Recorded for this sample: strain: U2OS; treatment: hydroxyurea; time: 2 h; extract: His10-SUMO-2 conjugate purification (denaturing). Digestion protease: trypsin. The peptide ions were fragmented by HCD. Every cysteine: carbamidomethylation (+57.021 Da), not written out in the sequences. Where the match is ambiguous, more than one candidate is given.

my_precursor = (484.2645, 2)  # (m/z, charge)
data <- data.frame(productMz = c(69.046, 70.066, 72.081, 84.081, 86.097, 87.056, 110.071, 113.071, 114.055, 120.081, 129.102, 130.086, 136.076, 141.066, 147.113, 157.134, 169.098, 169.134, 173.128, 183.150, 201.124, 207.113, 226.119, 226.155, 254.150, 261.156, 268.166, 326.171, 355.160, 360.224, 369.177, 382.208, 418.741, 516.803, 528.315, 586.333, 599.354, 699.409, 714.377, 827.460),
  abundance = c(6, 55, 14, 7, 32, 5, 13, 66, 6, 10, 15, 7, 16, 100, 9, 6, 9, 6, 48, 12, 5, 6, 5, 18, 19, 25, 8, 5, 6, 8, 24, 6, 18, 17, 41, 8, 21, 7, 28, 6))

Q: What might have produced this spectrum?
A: (carb)-PLDAPAVNK (prob. 99%)

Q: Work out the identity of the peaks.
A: 141.066 [b_1], 113.071 [a_1], 70.066 [P immonium], 528.315 [y_5], 86.097 [L/I immonium], 714.377 [y_7], 261.156 [y_2], 369.177 [b_3], 599.354 [y_6], 254.150 [b_2], 226.155 [a_2], 129.102 [y_1-18], 72.081 [V immonium], 147.113 [y_1], 169.098 [internal-AP], 360.224 [y_3], 268.166 [internal-PAV], 130.086 [y_1-17], 84.081 [K-17 immonium], 827.460 [y_8], 355.160 [internal-DAPA], 382.208 [internal-PAVN], 87.056 [N immonium]

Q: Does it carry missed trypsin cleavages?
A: Zero missed sites.